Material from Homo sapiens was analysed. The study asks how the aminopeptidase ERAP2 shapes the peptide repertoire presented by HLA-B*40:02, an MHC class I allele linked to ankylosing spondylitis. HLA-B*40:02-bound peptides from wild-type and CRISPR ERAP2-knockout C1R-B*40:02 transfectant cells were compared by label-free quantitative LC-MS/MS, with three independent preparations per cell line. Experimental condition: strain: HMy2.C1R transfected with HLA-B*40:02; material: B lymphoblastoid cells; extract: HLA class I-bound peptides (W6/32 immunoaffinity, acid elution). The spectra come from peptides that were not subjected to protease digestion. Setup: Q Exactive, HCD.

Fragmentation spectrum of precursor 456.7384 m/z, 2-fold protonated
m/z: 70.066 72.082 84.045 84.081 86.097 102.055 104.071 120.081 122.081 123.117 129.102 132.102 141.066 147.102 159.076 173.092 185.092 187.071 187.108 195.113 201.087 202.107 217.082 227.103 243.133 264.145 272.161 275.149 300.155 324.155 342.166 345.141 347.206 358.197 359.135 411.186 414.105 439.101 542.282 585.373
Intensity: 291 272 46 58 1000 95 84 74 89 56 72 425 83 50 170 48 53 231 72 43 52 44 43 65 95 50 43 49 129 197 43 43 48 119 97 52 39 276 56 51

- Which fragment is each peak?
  {"Imm-P": 70.066, "Imm-E-H2O": 84.045, "Imm-L/I": 86.097, "Imm-E": 102.055, "y1": 132.102, "a2": 159.076, "internal-SP": 185.092, "b2": 187.071, "internal-PP": 195.113, "internal-PE": 227.103, "y2-H2O": 243.133, "a3": 272.161, "b3": 300.155, "internal-PPE": 324.155, "y3": 358.197, "internal-SPPE": 411.186, "y5": 542.282}

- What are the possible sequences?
  GEIASPPEL
Est. probability: 0.95

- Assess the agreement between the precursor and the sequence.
  Against the calculated m/z of 456.7373, the error is +2.4 ppm.